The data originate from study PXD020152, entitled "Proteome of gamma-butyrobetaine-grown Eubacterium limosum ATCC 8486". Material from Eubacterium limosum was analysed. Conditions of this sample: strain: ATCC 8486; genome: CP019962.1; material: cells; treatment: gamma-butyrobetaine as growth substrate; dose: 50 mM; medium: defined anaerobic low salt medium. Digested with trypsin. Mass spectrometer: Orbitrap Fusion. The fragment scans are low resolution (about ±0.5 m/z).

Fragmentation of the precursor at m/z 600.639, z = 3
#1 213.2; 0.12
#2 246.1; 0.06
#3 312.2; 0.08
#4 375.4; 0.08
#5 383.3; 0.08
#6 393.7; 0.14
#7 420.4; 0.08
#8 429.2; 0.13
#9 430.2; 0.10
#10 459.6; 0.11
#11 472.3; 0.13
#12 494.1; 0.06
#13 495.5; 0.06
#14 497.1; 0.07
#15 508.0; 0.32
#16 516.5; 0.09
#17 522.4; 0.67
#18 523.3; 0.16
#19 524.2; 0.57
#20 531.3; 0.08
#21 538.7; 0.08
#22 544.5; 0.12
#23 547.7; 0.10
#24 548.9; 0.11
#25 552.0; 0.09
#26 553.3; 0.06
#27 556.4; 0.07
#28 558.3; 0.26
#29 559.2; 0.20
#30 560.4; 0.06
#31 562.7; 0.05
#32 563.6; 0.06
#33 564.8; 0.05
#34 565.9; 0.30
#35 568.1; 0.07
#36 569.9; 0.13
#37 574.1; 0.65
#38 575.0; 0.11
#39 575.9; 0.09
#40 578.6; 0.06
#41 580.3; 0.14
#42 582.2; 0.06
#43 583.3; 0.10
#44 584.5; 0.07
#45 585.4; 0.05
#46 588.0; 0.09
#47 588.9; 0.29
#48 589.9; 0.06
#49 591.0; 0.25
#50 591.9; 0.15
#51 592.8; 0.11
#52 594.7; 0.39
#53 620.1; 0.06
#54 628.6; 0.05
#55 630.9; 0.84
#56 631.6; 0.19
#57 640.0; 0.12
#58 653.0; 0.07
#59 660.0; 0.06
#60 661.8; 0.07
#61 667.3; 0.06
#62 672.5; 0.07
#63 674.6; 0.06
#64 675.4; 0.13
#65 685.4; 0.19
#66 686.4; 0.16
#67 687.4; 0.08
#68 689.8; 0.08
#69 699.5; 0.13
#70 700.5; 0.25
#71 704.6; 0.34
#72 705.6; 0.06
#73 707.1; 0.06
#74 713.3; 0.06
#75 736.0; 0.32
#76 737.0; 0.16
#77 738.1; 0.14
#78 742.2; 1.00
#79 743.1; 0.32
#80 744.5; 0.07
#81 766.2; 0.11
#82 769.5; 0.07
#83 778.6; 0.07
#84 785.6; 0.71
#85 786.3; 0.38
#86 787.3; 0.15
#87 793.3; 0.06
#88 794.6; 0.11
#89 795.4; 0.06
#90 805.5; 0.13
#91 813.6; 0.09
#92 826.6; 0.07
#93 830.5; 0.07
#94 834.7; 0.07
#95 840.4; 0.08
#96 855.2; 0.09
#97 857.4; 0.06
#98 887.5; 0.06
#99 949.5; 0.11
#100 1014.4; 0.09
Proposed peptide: LVVAGM[Oxidation]GDALATYFEAR
Reliability: 0.99
Theoretical neutral mass: 1798.8924 Da | Measured neutral mass: 1798.895 Da | Order taken from the database: L1-V2, G5-A9
Assigned peaks:
y2	246.1
y3	375.4
y4	522.4
y5	685.4
y7	857.4
y15^2+	794.6
b2	213.2
b3	312.2
b4	383.3
b9	830.5
b10^2+	472.3
b11	1014.4
b11^2+	508.0
b12^2+	558.3
b13^2+	640.0
b16^2+	813.6
y7-NH3	840.4
b13-H2O^2+	630.9
b14-H2O^2+	704.6
parent-H2O^3+	594.7
y4 isotope	523.3